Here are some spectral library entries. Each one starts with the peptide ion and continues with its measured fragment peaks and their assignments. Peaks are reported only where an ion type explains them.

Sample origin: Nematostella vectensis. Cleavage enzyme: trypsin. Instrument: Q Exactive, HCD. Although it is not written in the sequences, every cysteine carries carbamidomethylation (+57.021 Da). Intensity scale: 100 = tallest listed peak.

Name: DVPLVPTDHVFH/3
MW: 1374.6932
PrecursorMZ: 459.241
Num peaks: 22
110.072 30 imm(H)
120.081 66 imm(F)
156.077 23 y1
187.108 100 a2
215.103 10 b2
270.141 6 y4^2
285.136 4 y2-H2O
303.146 21 y2
310.213 15 VPL internal
387.874 19 y10^3
402.218 4 y3
417.697 3 y7-H2O^2
426.705 49 y7^2
451.194 8 PTDH internal
476.240 11 y8^2
539.275 7 y4
550.263 15 PTDHV internal
654.297 3 y5
697.336 11 PTDHVF internal
755.346 6 y6
852.403 32 y7
951.466 4 y8
ID confidence: confident, 99%